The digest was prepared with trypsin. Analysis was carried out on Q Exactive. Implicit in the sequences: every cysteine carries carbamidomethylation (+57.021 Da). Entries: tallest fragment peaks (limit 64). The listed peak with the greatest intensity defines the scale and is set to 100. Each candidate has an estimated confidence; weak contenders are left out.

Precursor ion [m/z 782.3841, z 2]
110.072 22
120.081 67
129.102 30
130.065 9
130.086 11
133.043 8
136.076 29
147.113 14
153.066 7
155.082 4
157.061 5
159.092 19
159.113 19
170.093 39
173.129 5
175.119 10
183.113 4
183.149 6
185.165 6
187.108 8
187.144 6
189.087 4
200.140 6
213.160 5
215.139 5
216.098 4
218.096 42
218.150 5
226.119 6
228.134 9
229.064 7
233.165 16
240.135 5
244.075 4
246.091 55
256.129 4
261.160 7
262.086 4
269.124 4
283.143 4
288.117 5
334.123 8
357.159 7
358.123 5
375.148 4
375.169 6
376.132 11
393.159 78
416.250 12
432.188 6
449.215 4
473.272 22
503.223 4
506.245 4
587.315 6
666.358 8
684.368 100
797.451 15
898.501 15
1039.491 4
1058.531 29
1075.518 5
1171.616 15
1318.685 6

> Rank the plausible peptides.
NMFICTLPNGPTAK
Match probability: 99%
Close rivals: n/a

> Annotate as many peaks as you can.
y1 +K (147.113), y2 +A (218.150), y4 +PT (416.250), y5 +G (473.272), y6 +N (587.315), y7 +P (684.368), y8 +L (797.451), y9 +T (898.501), y10 +C (1058.531), y11 +I (1171.616), y12 +F (1318.685), b2 +NM (246.091), b3 +F (393.159), b4 +I (506.245), y1-H2O (129.102), y1-NH3 (130.086), y2-H2O (200.140), y7-H2O (666.358), b2-NH3 (229.064), b3-H2O (375.148), b3-NH3 (376.132), a2 (218.096), internal GP (155.082), internal TL-CO (187.144), internal TL (215.139), internal FI-CO (233.165), internal CT-H2O (244.075), internal GPT (256.129), internal FI (261.160), internal CT (262.086), internal PNG (269.124), internal ICT-H2O (357.159), internal ICT (375.169), F immonium (120.081), C(cam) immonium (133.043)